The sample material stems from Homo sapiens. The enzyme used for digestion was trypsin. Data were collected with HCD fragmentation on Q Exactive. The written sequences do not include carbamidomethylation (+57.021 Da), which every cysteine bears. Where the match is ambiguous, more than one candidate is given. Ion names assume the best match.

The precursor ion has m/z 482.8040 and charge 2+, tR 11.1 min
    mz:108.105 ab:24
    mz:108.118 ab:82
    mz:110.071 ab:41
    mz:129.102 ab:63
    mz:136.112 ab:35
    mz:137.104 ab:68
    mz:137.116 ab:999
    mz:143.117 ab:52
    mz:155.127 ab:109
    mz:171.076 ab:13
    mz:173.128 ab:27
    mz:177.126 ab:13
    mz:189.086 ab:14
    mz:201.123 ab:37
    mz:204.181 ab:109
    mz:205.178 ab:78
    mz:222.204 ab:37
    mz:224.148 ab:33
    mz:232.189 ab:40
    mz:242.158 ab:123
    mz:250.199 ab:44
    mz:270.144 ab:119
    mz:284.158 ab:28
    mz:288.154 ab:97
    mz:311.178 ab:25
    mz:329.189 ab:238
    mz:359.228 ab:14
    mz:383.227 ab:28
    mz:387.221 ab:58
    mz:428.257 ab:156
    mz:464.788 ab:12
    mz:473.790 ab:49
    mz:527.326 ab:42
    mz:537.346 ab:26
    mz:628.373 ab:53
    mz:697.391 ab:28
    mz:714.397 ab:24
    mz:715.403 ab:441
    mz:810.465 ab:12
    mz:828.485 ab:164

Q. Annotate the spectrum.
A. y1-H2O (137.116), y7 (715.403), y3 (329.189), y8 (828.485), y4 (428.257), y2 (242.158), internal-STV-H2O (270.144), y1 (155.127), internal-STV (288.154), internal-STVV (387.221), y6 (628.373), b2 (250.199), y5 (527.326), b2-H2O (232.189), a2 (222.204), internal-IS (201.123), y2-H2O (224.148), y7-H2O (697.391), internal-IS-CO (173.128), b5 (537.346), y3-H2O (311.178), internal-ST (189.086), internal-ST-H2O (171.076)

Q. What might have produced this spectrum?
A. K(+8)ISTVVSSK(+8)
Chance of being right: 99%

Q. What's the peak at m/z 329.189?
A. At m/z 329.189: y3, corresponding to the last 3 residues (SSK), charge 1+.

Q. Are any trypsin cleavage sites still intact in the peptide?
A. Zero.

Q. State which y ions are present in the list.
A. y1, y2, y3, y4, y5, y6, y7 and y8.

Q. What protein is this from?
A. Signal recognition particle 14 kDa protein (SRP14, P37108), residues 66 to 74.